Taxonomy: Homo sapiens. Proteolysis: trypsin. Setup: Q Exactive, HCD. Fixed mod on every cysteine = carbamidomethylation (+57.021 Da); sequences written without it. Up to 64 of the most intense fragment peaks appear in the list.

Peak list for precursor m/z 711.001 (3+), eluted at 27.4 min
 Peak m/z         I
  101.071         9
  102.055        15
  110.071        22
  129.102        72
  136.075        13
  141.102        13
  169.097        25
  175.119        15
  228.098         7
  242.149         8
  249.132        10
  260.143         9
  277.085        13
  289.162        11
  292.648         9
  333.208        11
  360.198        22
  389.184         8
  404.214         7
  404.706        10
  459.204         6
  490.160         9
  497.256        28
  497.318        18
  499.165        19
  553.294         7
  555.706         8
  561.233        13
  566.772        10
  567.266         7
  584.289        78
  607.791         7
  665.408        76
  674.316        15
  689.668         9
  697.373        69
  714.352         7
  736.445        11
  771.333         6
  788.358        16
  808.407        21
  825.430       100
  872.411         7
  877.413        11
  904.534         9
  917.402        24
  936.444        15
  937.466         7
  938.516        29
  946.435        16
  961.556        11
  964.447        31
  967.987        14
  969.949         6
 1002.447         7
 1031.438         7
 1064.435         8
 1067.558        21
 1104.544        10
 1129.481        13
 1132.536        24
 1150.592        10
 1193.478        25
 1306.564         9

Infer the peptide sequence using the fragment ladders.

A neutral mass of 2129.981 Da follows from the precursor at m/z 711.001 with charge 3+.

y series read C-terminus first; origin at water plus a proton (19.018):
y1 175.119: +156.101 = R
y2 289.162: +114.043 = N
y3 360.198: +71.036 = A
y4 497.256: +137.058 = H
y5 584.289: +87.033 = S
y6 697.373: +113.084 = L/I
y7 825.430: +128.057 = Q
y8 938.516: +113.086 = L/I
y9 1067.558: +129.042 = E
Final y -> MH+: 1063.43 = a gap (residues unknown)

Here is the b series, read from the N-terminus and starting from a proton (1.007):
b2 260.143: +259.136 = a mass that would fit K + M
b3 389.184: +129.041 = E
b5 561.233: +172.049 = a mass that would fit D + G
b6 674.316: +113.083 = L/I
b7 788.358: +114.042 = N
b8 917.402: +129.044 = E
b9 1064.435: +147.033 = M(+15.99)
b10 1193.478: +129.043 = E
b11 1306.564: +113.086 = L/I

The steps fix <259.136>E<172.049>LNEM[+15.9949]ELQLSHANR, where a mass stands for residues that they leave open. Mass does not tell L from I, so L stands for either.

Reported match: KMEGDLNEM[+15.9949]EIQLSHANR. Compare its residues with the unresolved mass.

259.136 = KM (calculated 259.135)
172.049 = GD (calculated 172.048)
Total: 2129.983 Da calculated, 2129.981 Da from the precursor.

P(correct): 99%
Fragment matches: 101.071: Q immonium, 102.055: E immonium, 110.071: H immonium, 175.119: y1, 242.149: internal IQ, 249.132: y4++, 260.143: b2, 277.085: internal EM[+15.9949], 289.162: y2, 292.648: y5++, 360.198: y3, 389.184: b3, 404.214: y7-H2O++, 404.706: y7-NH3++, 459.204: b8++, 497.256: y4, 561.233: b5, 567.266: y5-NH3, 584.289: y5, 674.316: b6, 689.668: p-CH4SO+++, 697.373: y6, 771.333: b7-NH3, 788.358: b7, 808.407: y7-NH3, 825.430: y7, 917.402: b8, 938.516: y8, 1064.435: b9, 1067.558: y9, 1129.481: b10-CH4SO, 1150.592: y10-CH4SO, 1193.478: b10, 1306.564: b11
Another precursor seems to contribute: SRPQASSYSPAVAASSAPATHTSYSEGPAAPAPKPR (5+, m/z 711.35): 497.318: y4, 665.408: y6, 714.352: b7, 736.445: y7, 877.413: b8, 904.534: y9, 961.556: y10, 964.447: b9, 1132.536: b11